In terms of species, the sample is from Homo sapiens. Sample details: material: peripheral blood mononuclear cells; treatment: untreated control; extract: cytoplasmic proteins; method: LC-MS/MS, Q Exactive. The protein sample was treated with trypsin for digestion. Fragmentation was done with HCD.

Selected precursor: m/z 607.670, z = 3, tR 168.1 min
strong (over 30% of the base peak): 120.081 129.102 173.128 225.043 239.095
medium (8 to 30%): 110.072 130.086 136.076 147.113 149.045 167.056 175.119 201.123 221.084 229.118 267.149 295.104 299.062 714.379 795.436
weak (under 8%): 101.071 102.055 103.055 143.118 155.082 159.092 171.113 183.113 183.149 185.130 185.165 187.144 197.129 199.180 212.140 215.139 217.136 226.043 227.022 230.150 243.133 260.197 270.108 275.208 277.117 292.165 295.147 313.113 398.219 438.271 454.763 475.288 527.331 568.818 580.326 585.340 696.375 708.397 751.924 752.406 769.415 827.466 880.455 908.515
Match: FFTKLDQLIEFYKK via the M+1 peak, probability 90%
Modifications: none
Bonds covered: 8 of 13
Precursor neutral mass: 1819.988 Da (M+1 peak)
Order taken from the database: T3-Q7
Fragment matches: imm Q at 101.071, imm E at 102.055, imm F at 120.081, y1-H2O at 129.102, y1-NH3 at 130.086, imm Y at 136.076, y1 at 147.113, a2 at 267.149, y2 at 275.208, b2 at 295.147, y3 at 438.271, y4 at 585.340, y5-H2O at 696.375, y5 at 714.379, y6 at 827.466, b7 at 880.455